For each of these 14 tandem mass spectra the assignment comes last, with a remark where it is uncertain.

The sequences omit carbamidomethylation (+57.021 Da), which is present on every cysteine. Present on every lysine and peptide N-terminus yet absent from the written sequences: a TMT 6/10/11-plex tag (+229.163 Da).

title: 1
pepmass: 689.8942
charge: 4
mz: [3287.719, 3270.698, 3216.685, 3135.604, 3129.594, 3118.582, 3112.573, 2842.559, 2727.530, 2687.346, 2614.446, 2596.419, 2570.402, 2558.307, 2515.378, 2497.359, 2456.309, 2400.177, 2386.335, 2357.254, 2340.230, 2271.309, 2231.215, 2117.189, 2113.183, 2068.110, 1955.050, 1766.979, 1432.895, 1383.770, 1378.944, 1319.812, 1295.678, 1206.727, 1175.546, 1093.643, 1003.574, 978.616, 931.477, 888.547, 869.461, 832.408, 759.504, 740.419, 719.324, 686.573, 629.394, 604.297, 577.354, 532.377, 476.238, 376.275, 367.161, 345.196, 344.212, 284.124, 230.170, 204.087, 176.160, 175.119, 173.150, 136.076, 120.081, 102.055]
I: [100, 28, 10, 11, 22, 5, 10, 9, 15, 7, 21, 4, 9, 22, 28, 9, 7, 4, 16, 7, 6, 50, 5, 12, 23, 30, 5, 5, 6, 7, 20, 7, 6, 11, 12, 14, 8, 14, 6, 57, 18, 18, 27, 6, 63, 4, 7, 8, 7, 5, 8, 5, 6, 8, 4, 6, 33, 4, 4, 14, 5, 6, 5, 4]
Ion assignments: 376.275 y1 +K, 978.616 y4 +NMK, 1093.643 y5 +D, 1206.727 y6 +L, 1319.812 y7 +L, 1432.895 y8 +L, 577.354 b3 +LYA, 740.419 b4 +Y, 869.461 b5 +E, 102.055 imm E, 136.076 imm Y, 230.170 intact tag
Leading candidate: LYAYEPADTALLLDNMKK
Chance of being right: 0.90

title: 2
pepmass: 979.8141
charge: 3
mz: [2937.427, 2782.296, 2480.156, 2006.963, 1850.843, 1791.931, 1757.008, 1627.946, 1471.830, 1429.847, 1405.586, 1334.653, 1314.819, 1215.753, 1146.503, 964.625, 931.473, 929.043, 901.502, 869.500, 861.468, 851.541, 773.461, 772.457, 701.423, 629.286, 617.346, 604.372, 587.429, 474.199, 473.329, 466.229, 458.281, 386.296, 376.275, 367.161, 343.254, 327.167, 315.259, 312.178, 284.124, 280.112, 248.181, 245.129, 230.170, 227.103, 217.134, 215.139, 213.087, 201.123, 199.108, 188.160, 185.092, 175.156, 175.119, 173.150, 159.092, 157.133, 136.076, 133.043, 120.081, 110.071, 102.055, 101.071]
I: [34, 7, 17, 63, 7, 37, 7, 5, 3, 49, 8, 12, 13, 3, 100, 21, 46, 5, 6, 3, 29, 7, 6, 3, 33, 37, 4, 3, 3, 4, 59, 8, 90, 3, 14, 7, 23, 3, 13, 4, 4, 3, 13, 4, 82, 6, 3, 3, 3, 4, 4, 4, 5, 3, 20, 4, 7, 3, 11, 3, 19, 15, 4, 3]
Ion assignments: 175.119 y1 +R, 629.286 y4 +CFF, 1146.503 y9, 1405.586 y12 +GSD, 2006.963 y15 +PFK, 2480.156 y20, 343.254 b1 +I, 458.281 b2 +D, 931.473 b7, 1791.931 b13, 315.259 a1, 2937.427 parent, 185.092 int(DP-CO), 213.087 int(DP), 217.134 int(PF-CO), 245.129 int(PF), 474.199 int(PFGGD), 617.346 int(KGSD), 861.468 int(PFKGSD), 120.081 imm F, 133.043 imm C(cam), 230.170 intact tag
Leading candidate: IDPFGGDPFKGSDPFASDCFFR
Chance of being right: 0.90

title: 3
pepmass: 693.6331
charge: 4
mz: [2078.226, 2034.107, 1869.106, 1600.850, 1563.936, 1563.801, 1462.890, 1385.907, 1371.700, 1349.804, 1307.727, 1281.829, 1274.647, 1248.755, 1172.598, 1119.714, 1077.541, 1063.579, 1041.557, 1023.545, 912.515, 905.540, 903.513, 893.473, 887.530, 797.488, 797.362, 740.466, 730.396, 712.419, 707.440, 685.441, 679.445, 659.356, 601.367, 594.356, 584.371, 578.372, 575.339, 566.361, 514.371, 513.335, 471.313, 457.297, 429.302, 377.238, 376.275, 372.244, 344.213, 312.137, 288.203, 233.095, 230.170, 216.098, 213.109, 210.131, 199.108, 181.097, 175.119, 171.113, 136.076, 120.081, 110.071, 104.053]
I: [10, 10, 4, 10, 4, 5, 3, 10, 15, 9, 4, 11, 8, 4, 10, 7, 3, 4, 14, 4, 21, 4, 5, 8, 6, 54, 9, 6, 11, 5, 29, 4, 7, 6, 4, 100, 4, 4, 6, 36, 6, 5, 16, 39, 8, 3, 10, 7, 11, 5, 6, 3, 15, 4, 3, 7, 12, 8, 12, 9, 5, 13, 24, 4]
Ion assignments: 376.275 y1 +K, 1119.714 y6, 1248.755 y7 +E, 1349.804 y8 +T, 1462.890 y9 +L, 1563.936 y10 +T, 912.515 y12^2 +EM, 659.356 b4, 730.396 b5 +A, 1077.541 b8 +AFE, 903.513 y12-H2O^2, 104.053 imm M, 120.081 imm F, 230.170 intact tag
Leading candidate: ESVNAAFEMTLTEGSKLEK
Chance of being right: 0.90

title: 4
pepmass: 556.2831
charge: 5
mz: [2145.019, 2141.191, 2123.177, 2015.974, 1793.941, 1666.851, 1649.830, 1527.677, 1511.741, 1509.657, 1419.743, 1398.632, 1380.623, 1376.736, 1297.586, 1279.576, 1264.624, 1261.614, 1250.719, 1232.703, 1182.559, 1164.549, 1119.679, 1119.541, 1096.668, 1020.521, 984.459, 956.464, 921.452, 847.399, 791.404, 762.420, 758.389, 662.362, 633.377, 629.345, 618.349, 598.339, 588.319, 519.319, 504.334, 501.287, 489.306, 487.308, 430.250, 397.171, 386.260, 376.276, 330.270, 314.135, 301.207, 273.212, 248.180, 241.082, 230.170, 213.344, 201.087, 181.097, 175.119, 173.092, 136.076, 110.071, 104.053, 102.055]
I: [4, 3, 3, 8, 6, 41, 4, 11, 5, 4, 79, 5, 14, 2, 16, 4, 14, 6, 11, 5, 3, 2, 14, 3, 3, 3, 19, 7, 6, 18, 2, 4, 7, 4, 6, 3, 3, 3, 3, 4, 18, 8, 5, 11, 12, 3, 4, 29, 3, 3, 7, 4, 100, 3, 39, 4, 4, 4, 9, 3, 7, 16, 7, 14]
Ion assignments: 376.276 y1 +K, 504.334 y2 +Q, 633.377 y3 +E, 762.420 y4 +E, 1119.679 y5 +K, 1250.719 y6 +M, 1793.941 y11, 301.207 b1 +A, 430.250 b2 +E, 501.287 b3 +A, 588.319 b4 +S, 847.399 b7 +SGD, 984.459 b8 +H, 1182.559 b10 +PT, 1297.586 b11 +D, 1398.632 b12 +T, 1527.677 b13 +E, 2015.974 b15 +MK, 2145.019 b16 +E, 487.308 y2-NH3, 1232.703 y6-H2O, 1164.549 b10-H2O, 1279.576 b11-H2O, 1380.623 b12-H2O, 1509.657 b13-H2O, 273.212 a1, 956.464 a8, 314.135 int(PTD), 618.349 int(EMK), 102.055 imm E, 104.053 imm M, 110.071 imm H, 230.170 intact tag
Leading candidate: AEASSGDHPTDTEMKEEQK
Chance of being right: 0.99

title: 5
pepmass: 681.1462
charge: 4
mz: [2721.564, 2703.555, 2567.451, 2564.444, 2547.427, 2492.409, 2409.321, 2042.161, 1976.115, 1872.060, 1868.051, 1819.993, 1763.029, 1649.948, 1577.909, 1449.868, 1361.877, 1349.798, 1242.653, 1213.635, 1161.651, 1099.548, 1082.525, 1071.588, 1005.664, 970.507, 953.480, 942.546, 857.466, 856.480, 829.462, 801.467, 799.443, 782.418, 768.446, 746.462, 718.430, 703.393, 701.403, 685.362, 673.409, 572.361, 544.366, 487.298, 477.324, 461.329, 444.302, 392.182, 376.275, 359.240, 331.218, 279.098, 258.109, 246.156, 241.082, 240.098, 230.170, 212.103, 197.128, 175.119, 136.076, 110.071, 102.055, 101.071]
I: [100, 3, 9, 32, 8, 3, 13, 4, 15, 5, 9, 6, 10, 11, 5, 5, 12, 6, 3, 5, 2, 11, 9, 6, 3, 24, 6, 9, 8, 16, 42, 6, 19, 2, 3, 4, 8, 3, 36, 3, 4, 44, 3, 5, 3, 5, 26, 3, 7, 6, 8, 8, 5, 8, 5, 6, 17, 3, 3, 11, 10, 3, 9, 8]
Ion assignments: 376.275 y1 +K, 746.462 y4 +QLE, 1976.115 b11, 487.298 y2-H2O, 331.218 a1, 2721.564 parent, 101.071 imm Q, 102.055 imm E, 230.170 intact tag
Leading candidate: ESELKLEEKSDQLEK
Chance of being right: 0.60
Next best: something unlisted, probability 0.40

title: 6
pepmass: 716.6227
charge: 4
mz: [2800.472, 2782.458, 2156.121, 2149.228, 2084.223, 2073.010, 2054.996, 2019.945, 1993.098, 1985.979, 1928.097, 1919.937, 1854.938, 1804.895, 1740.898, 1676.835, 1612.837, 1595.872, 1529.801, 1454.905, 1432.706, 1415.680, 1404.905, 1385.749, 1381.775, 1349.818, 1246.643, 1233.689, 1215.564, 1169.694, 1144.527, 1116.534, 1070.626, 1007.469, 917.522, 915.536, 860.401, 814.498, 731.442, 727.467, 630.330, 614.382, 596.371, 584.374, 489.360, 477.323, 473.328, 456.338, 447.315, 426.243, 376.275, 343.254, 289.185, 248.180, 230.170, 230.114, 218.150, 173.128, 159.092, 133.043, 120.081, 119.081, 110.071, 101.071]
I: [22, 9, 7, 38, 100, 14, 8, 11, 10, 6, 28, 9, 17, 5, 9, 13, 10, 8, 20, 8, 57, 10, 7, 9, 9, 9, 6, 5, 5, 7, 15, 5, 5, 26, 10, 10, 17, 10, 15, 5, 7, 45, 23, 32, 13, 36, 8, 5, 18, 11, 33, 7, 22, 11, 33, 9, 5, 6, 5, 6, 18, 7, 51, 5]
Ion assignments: 376.275 y1 +K, 477.323 y2 +T, 614.382 y3 +H, 727.467 y4 +I, 814.498 y5 +S, 343.254 b1 +L, 456.338 b2 +L, 1385.749 b10, 1529.801 b12 +SG, 1676.835 b13 +M(+15.99), 1804.895 b14 +Q, 596.371 y3-H2O, 1612.837 b13-CH4SO, 1740.898 b14-CH4SO, 1854.938 b15-CH4SO, 1985.979 b16-CH4SO, 2073.010 b17-CH4SO, 101.071 imm Q, 110.071 imm H, 230.170 intact tag
Leading candidate: LLEGEESRLESGM(+15.99)QNMSIHTK
Chance of being right: 0.80
Next best: LLEGEESRLESGMQNM(+15.99)SIHTK, probability 0.15
Localization is not certain.

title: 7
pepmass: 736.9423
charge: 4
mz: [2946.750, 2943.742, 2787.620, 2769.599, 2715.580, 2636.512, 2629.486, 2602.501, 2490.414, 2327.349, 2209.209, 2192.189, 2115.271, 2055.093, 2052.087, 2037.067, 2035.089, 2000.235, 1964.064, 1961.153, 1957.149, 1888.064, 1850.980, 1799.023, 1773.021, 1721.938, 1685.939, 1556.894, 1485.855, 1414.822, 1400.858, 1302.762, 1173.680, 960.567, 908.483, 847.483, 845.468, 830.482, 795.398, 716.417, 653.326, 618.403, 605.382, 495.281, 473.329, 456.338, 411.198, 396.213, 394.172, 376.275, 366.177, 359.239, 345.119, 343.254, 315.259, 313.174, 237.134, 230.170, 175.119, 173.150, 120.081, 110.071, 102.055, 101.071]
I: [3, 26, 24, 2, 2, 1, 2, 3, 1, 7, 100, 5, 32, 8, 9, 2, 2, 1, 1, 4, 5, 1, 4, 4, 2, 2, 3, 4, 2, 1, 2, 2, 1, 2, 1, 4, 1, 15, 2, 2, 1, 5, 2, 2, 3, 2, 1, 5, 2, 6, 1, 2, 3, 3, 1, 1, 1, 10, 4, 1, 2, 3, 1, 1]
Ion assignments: 376.275 y1 +K, 618.403 y3 +LE, 830.482 y5 +PD, 1302.762 y7 +KD, 2602.501 y16, 343.254 b1 +I, 456.338 b2 +I, 716.417 b4 +ME, 845.468 b5 +E, 1400.858 b8 +VVK, 2000.235 b11 +LEK, 2115.271 b12 +D, 2327.349 b14 +PD, 315.259 a1, 102.055 imm E, 230.170 intact tag
Leading candidate: IIMEEVVKLEKDPDLEK
Chance of being right: 0.99

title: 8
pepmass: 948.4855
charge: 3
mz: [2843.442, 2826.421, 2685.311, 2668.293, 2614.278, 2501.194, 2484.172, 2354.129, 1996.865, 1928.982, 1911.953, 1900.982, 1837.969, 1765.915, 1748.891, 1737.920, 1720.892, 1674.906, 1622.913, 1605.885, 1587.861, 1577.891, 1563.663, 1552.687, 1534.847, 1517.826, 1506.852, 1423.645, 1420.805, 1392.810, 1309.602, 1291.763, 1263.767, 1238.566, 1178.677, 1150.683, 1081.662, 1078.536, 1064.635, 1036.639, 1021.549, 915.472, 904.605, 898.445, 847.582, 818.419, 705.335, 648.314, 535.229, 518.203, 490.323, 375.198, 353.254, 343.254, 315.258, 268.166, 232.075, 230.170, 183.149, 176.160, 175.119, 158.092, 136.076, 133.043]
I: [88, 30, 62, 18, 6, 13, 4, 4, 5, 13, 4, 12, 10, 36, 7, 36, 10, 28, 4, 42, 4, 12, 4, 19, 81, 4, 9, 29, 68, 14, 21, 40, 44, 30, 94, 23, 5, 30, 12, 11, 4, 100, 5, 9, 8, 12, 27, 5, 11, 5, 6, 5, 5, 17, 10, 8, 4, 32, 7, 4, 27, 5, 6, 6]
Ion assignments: 175.119 y1 +R, 375.198 y3 +AE, 535.229 y4 +C, 648.314 y5 +I, 705.335 y6 +G, 818.419 y7 +L, 915.472 y8 +P, 1078.536 y9 +Y, 1238.566 y10 +C, 1309.602 y11 +A, 1423.645 y12 +N, 1552.687 y13 +E, 1996.865 y17, 2354.129 y18 +K, 2501.194 y19 +F, 343.254 b1 +I, 490.323 b2 +F, 847.582 b3 +K, 904.605 b4 +G, 1064.635 b5 +C, 1178.677 b6 +N, 1291.763 b7 +I, 1420.805 b8 +E, 1534.847 b9 +N, 1605.885 b10 +A, 1765.915 b11 +C, 1928.982 b12 +Y, 158.092 y1-NH3, 518.203 y4-NH3, 898.445 y8-NH3, 2484.172 y19-NH3, 1517.826 b9-NH3, 1587.861 b10-H2O, 1748.891 b11-NH3, 1911.953 b12-NH3, 315.258 a1, 1036.639 a5, 1150.683 a6, 1263.767 a7, 1392.810 a8, 1506.852 a9, 1577.891 a10, 1737.920 a11, 1900.982 a12, 2843.442 parent, 232.075 int(AC), 268.166 int(PLG), 133.043 imm C(cam), 136.076 imm Y, 230.170 intact tag
Leading candidate: IFKGCNIENACYPLGICAER
Chance of being right: 0.99

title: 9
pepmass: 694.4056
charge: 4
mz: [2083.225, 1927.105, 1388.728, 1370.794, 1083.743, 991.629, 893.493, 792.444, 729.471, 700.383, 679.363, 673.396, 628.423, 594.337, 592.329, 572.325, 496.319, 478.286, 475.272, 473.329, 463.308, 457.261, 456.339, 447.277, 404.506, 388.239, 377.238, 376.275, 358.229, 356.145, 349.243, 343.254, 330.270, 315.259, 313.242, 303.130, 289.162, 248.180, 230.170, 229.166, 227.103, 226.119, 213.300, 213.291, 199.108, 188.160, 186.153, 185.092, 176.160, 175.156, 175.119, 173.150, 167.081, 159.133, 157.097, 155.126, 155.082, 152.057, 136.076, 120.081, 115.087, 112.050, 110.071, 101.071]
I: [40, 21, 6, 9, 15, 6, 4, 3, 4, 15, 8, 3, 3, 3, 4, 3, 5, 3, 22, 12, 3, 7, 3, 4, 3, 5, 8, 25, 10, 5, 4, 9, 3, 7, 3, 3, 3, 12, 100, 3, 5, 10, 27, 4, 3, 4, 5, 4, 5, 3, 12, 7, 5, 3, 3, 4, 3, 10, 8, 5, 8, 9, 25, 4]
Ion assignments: 175.119 y1 +R, 1083.743 y5, 388.239 b2 +AS, 475.272 b3 +S, 572.325 b4 +P, 700.383 b5 +Q, 457.261 b3-H2O, 447.277 a3, 101.071 imm Q, 230.170 intact tag
Leading candidate: ASSPQPSPPEEILEPPKKR
Chance of being right: 0.90

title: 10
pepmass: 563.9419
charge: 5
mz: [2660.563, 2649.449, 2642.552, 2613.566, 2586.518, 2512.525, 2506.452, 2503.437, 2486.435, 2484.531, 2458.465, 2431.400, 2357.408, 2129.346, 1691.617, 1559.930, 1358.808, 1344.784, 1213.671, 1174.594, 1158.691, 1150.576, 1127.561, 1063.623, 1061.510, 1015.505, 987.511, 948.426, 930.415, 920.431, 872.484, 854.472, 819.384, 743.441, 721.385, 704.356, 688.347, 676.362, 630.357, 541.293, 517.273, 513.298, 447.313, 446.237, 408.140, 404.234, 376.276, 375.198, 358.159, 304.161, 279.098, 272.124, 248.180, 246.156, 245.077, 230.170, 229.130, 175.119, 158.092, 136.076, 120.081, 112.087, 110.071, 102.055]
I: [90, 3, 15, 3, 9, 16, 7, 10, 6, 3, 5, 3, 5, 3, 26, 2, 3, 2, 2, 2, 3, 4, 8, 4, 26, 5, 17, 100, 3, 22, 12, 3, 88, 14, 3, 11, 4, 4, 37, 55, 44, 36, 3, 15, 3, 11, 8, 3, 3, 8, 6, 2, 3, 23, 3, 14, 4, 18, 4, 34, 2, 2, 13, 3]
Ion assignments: 175.119 y1 +R, 304.161 y2 +E, 2458.465 y17, 688.347 b6, 1158.691 b8 +LK, 1358.808 b10 +VT, 2512.525 b17, 158.092 y1-NH3, 541.293 b5-H2O, 2484.531 a17, 102.055 imm E, 112.087 imm R-NH3, 230.170 intact tag
Leading candidate: GAGSGELKVTVKGPKGEER
Chance of being right: 0.90

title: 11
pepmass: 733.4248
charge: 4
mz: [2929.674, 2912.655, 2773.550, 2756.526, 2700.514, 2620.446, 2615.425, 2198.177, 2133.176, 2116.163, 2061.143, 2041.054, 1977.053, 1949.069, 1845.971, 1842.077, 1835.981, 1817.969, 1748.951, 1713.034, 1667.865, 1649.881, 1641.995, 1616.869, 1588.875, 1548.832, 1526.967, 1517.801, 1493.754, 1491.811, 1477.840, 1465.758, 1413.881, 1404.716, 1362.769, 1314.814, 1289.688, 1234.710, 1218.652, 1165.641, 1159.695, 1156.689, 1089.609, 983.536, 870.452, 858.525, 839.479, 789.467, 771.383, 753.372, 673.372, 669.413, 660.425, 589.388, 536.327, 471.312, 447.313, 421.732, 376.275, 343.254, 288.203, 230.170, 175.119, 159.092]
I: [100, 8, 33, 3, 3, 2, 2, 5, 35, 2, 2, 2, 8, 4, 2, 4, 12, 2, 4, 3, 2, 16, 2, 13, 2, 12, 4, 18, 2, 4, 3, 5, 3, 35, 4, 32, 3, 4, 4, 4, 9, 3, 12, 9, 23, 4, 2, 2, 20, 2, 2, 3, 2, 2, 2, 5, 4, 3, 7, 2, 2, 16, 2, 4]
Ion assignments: 376.275 y1 +K, 589.388 y3 +NV, 660.425 y4 +A, 789.467 y5 +E, 1314.814 y8 +PAK, 1413.881 y9 +V, 1526.967 y10 +L, 1641.995 y11 +D, 1713.034 y12 +A, 1842.077 y13 +E, 1089.609 b5, 1218.652 b6 +E, 1289.688 b7 +A, 1404.716 b8 +D, 1517.801 b9 +L, 1616.869 b10 +V, 1588.875 a10, 159.092 imm W, 230.170 intact tag
Leading candidate: WKNSDEADLVPAKEANVK
Chance of being right: 0.99

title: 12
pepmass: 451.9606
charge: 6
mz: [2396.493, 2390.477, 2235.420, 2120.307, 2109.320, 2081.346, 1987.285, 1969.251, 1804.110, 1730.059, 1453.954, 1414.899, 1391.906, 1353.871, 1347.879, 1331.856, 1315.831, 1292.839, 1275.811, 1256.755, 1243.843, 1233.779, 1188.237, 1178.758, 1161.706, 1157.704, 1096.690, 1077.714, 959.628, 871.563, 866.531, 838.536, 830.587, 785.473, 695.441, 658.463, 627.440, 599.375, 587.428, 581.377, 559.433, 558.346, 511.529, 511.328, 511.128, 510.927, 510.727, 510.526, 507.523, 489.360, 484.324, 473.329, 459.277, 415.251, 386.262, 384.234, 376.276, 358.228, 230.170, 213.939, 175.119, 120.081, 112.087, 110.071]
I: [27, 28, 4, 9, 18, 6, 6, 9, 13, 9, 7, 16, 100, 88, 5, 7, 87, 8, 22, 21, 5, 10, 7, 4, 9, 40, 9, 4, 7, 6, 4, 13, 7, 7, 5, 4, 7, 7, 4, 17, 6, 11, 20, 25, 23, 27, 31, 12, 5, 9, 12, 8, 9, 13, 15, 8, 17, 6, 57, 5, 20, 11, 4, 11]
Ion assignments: 175.119 y1 +R, 484.324 y4 +PVL, 581.377 y5 +P, 1292.839 y9, 1391.906 y10 +V, 2120.307 y16, 587.428 b1 +K, 658.463 b2 +A, 1315.831 b7, 1414.899 b8 +V, 1077.714 y7-NH3, 1178.758 y8-NH3, 1275.811 y9-NH3, 2109.320 b12-NH3, 559.433 a1, 1353.871 parent^2, 112.087 imm R-NH3, 230.170 intact tag
Leading candidate: KAAGKGDVPTKRPPVLR
Chance of being right: 0.90

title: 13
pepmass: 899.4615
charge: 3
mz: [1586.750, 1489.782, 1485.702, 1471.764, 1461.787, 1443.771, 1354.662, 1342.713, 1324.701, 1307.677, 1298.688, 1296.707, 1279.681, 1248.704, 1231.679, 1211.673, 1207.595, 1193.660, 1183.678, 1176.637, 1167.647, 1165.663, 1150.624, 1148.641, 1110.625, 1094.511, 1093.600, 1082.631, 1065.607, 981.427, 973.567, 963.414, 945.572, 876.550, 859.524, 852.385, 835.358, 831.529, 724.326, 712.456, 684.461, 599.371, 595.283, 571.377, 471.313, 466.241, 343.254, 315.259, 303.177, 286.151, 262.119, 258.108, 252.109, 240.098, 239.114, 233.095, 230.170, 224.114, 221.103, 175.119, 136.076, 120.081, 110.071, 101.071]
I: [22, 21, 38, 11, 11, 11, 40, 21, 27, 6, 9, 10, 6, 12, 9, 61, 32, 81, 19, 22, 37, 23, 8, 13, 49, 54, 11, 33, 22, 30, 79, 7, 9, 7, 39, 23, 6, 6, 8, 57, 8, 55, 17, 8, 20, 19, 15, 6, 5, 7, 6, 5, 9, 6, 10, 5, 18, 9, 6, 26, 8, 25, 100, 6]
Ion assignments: 175.119 y1 +R, 303.177 y2 +Q, 466.241 y3 +Y, 595.283 y4 +E, 724.326 y5 +E, 852.385 y6 +Q, 981.427 y7 +E, 1094.511 y8 +L, 1207.595 y9 +I, 1354.662 y10 +F, 1485.702 y11 +M, 1586.750 y12 +T, 343.254 b1 +L, 471.313 b2 +Q, 599.371 b3 +Q, 712.456 b4 +L, 859.524 b5 +F, 973.567 b6 +N, 1110.625 b7 +H, 1211.673 b8 +T, 1342.713 b9 +M, 1489.782 b10 +F, 286.151 y2-NH3, 835.358 y6-NH3, 963.414 y7-H2O, 1093.600 b7-NH3, 1193.660 b8-H2O, 1324.701 b9-H2O, 1471.764 b10-H2O, 315.259 a1, 571.377 a3, 684.461 a4, 831.529 a5, 945.572 a6, 1082.631 a7, 1183.678 a8, 1461.787 a10, 221.103 int(HT-H2O), 224.114 int(NH-CO), 233.095 int(TM), 239.114 int(HT), 240.098 int(EQ-H2O), 252.109 int(NH), 258.108 int(EQ), 262.119 int(FN), 101.071 imm Q, 110.071 imm H, 120.081 imm F, 136.076 imm Y, 230.170 intact tag
Leading candidate: LQQLFNHTMFILEQEEYQR
Chance of being right: 0.99

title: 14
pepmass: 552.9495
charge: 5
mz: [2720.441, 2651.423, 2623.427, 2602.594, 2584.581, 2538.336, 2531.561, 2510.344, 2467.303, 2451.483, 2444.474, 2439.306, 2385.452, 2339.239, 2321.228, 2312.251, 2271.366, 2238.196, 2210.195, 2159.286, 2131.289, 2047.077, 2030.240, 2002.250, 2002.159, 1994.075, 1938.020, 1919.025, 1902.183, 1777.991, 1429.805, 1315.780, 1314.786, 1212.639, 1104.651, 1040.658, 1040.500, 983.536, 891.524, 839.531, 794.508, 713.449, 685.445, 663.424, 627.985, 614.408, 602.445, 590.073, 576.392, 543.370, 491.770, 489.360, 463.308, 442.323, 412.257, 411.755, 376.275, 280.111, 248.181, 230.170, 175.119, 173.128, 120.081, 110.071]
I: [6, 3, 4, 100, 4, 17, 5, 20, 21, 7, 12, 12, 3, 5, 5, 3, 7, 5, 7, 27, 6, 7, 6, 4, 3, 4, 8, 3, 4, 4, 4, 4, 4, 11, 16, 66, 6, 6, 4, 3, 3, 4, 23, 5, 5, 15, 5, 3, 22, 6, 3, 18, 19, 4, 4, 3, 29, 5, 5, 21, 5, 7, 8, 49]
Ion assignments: 376.275 y1 +K, 489.360 y2 +L, 602.445 y3 +L, 1902.183 b9, 2030.240 b10 +Q, 2159.286 b11 +E, 2385.452 b13 +LL, 2002.250 a10, 2131.289 a11, 230.170 intact tag
Leading candidate: AKKEAAEKEQELLK
Chance of being right: 0.90

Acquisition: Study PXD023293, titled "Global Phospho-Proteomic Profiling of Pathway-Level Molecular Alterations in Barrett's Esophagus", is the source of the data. Sample: Homo sapiens. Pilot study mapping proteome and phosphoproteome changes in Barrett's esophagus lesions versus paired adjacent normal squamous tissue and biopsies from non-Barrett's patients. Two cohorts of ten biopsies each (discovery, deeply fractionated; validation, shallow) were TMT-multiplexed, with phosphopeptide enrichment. Protease used: trypsin. Data acquired on Q Exactive HF-X. Fragments with a clear isotope pattern were recalculated as singly charged ions.